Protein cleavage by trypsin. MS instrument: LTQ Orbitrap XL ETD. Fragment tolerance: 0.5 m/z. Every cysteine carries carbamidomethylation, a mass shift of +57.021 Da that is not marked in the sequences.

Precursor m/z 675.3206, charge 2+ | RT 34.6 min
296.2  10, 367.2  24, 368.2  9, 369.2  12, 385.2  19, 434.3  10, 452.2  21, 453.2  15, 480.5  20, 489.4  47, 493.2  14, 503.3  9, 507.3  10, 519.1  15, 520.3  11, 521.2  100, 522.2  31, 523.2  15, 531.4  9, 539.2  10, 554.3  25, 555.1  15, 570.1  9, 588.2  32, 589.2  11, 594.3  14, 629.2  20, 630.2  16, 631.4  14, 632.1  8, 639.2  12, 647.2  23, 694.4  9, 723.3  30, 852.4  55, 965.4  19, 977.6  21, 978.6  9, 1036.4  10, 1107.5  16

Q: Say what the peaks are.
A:
b_3-H2O: 296.2
b_4-H2O: 367.2
b_4-H2O iso1: 368.2
b_4: 385.2
y_4: 507.3
y_9++: 519.1
y_10++: 554.3
y_5: 594.3
y_6: 723.3
y_7: 852.4
y_8: 965.4
y_9: 1036.4
y_10: 1107.5

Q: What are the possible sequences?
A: EIAALEESM(+15.99)NAR
Probability correct: 99%

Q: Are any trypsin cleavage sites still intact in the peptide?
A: Zero missed sites.

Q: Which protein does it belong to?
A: Putative calpain cysteine peptidase (C3747_9g251, A0A2V2XFM0), residues 2250 to 2261; it is shared, with other genes numbering 13.